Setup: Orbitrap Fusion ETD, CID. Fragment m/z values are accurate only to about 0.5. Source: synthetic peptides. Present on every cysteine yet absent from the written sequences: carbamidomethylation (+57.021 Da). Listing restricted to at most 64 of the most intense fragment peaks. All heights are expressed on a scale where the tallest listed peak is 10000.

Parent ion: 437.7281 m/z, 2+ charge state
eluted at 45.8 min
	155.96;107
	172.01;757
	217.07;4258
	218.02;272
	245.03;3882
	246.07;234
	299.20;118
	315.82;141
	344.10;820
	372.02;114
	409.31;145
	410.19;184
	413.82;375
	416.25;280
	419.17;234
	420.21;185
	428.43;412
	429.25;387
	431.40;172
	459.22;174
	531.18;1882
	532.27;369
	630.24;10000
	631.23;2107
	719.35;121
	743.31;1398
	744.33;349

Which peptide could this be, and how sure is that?
MLVDFLH - 0.98

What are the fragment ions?
155.96 [y1+]; 217.07 [a2+]; 245.03 [b2+]; 344.10 [b3+]; 416.25 [y3+]; 531.18 [y4+]; 532.27 [y4+ isotope]; 630.24 [y5+]; 631.23 [y5+ isotope]; 719.35 [b6+]; 743.31 [y6+]; 744.33 [y6+ isotope]

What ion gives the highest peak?
The peak at m/z 630.24 is y5+: the last 5 residues (VDFLH), charge 1+.